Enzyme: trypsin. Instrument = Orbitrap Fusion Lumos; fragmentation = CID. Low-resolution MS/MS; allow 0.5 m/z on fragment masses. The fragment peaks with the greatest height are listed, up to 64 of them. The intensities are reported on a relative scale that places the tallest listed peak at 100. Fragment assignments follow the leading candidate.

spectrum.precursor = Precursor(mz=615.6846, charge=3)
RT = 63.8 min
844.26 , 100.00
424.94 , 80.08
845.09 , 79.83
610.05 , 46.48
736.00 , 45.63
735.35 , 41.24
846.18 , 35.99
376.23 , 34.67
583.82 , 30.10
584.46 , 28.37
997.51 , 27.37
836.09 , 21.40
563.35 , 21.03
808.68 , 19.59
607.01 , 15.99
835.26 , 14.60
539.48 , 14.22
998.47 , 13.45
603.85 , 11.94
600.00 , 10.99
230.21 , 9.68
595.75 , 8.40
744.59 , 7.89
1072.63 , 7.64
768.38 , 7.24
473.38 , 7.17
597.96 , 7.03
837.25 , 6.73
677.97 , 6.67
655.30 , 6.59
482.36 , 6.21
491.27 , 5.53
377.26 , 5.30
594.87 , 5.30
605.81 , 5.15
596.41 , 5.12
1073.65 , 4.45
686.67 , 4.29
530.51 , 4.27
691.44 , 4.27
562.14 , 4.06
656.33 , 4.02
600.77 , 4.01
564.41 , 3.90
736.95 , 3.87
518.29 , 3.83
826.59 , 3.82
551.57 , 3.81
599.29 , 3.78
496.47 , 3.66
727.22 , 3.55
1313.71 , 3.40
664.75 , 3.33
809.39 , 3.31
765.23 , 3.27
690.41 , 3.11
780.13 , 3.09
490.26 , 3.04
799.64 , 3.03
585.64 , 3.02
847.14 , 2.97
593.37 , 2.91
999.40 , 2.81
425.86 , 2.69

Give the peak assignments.
ion	m/z
y1 +K[TMT6plex]	376.23
y2 +D	491.27
y3^2 +K[TMT6plex]	424.94
y4^2 +D	482.36
y5^2 +N	539.48
y6^2 +L	595.75
y10^2	780.13
b4	518.29
b5 +H	655.30
b6 +L	768.38
b8 +ND	997.51
b9^2 +K[TMT6plex]	677.97
b10^2 +D	735.35
p-H2O^3	610.05
y1 isotope	377.26
b8 isotope	998.47

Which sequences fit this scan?
[TMT6plex]-GSGSHLNDK[TMT6plex]DK[TMT6plex]
Certainty: almost certain
Lower-ranked matches: -

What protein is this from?
Basigin (Bsg, P26453), residues 370 to 380.